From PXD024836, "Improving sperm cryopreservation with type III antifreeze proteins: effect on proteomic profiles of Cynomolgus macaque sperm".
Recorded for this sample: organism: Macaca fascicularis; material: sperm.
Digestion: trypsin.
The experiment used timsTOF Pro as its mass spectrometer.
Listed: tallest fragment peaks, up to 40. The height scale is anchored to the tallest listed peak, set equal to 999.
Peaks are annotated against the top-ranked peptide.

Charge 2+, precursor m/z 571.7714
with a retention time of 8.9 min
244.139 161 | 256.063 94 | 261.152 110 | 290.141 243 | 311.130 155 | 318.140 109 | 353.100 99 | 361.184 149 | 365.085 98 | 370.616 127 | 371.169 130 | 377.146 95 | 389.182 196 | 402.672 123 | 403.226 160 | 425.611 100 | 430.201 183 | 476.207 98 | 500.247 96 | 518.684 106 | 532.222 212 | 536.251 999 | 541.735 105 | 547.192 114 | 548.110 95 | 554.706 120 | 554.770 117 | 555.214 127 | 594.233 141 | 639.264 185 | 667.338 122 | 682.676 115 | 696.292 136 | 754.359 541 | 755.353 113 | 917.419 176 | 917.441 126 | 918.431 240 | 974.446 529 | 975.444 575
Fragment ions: y2 261.15, int. PGY 318.14, a4 361.18, b4-H2O 371.17, b4 389.18, y4 403.23, b5 476.21, y10++ 536.25, b6 639.26, y6 667.34, y7 754.36, y8 917.44, y9 974.45, y9 iso1 975.44
Sequence: APGYSYTAANK
Chance of being right: 99%
Runners-up: nothing close
Modified residues: none; Chemical formula: C51H75N13O17; Mass error: -10.6 ppm; Matched intensity: 54%; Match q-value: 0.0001; Precursor neutral mass: 1141.528 Da; Residues the ladder does not order: N10-K11